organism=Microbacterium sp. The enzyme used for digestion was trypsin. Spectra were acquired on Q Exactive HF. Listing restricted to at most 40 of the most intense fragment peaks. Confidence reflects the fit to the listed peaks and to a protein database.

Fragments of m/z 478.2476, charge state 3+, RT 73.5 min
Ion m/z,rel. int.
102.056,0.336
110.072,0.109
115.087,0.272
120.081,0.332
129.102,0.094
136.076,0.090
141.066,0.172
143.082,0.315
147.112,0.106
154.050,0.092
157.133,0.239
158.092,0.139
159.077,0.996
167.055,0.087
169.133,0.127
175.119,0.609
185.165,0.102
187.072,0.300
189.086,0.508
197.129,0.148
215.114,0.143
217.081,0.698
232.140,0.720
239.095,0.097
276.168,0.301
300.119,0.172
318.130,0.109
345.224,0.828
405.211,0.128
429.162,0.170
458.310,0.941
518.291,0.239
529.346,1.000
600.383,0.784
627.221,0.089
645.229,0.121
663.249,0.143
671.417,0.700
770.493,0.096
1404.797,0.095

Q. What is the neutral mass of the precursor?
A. The neutral mass is 1431.721 Da, from (m/z − 1.00728) × 3.

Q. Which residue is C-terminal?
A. Arginine [R].

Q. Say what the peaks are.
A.
175.119	y1
232.140	y2
345.224	y3
458.310	y4
529.346	y5
600.383	y6
671.417	y7
770.493	y8
217.081	b2
318.130	b3
663.249	b6
158.092	y1-NH3
215.114	y2-NH3
300.119	b3-H2O
645.229	b6-H2O
189.086	a2
115.087	internal-AA-CO
143.082	internal-AA
102.056	immonium E

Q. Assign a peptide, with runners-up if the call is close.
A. SETDTEVAAALLGR
Certainty: 0.85
Next best: SETDTEVAAALIGR (prob. 0.10)
The sequence fits with Ile and with Leu.

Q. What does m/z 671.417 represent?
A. The signal at m/z 671.417 corresponds to y7, namely the last 7 residues (AAALLGR), charge 1+.

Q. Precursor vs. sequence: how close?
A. The error is +0.3 ppm, given a calculated m/z of 478.2475.

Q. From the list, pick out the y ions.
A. y1, y2, y3, y4, y5, y6, y7 and y8.

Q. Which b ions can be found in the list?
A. b2, b3 and b6.